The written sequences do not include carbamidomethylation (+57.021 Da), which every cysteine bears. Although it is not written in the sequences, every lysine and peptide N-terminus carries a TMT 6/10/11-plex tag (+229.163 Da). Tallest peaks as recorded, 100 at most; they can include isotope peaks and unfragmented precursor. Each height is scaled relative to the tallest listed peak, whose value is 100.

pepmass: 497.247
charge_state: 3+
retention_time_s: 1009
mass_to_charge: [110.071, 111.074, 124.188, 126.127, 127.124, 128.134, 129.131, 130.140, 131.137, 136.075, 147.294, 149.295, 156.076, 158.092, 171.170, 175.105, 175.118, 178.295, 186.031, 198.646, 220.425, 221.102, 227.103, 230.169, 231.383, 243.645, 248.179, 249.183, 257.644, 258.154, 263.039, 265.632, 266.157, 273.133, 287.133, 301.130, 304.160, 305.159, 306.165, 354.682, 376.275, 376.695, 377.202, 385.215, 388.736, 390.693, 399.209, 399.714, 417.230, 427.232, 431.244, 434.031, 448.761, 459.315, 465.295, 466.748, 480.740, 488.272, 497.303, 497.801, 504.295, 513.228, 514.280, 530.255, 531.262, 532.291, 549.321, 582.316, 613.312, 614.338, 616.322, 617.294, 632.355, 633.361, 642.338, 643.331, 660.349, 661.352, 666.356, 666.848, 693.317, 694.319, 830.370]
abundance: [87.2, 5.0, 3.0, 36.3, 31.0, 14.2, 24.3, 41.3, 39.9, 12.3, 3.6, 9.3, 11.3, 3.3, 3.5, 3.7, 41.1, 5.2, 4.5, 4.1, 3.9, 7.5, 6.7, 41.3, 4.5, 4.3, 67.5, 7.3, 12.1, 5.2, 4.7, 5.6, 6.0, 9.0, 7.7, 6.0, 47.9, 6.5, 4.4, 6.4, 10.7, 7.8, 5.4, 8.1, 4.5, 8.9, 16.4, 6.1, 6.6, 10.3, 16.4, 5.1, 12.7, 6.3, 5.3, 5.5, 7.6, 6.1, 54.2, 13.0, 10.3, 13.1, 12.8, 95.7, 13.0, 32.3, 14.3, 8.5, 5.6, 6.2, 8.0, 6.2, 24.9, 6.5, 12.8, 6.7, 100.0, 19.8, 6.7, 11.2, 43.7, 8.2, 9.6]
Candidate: GSGTQHYPEER (prob. 99%)
Modifications: only the fixed ones | Matched intensity: 68% | Protein's organism: Mus musculus | Precursor neutral mass: 1488.719 Da | Residues whose order the peaks leave open: G1-G3, P8-E9
Peak labels: 110.071 -> immonium H | 111.074 -> immonium H 13C | 126.127 -> reporter ion | 127.124 -> reporter ion | 128.134 -> reporter ion | 129.131 -> reporter ion | 130.140 -> reporter ion | 131.137 -> reporter ion | 136.075 -> immonium Y | 158.092 -> y1-NH3 | 175.118 -> y1 | 227.103 -> int PE | 230.169 -> whole tag | 265.632 -> y4++ | 273.133 -> int HY-CO | 287.133 -> y2-NH3 | 301.130 -> int HY | 304.160 -> y2 | 390.693 -> b6-NH3++ | 399.209 -> b6++ | 399.714 -> b6++ 13C | 431.244 -> b3 | 480.740 -> b7++ | 504.295 -> a4 | 513.228 -> y4-NH3 | 514.280 -> b4-H2O | 530.255 -> y4 | 531.262 -> y4 13C | 532.291 -> b4 | 632.355 -> a5 | 633.361 -> a5 13C | 642.338 -> b5-H2O | 660.349 -> b5 | 661.352 -> b5 13C | 693.317 -> y5 | 694.319 -> y5 13C | 830.370 -> y6

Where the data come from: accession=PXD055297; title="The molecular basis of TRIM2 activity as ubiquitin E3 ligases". Organisms in this study: Homo sapiens and Mus musculus. Sample conditions: method: TMT isobaric labelling, high pH reversed-phase fractionation, nanoLC-MS/MS DDA; fraction: fraction 3. For digestion, trypsin was used. These are HCD spectra.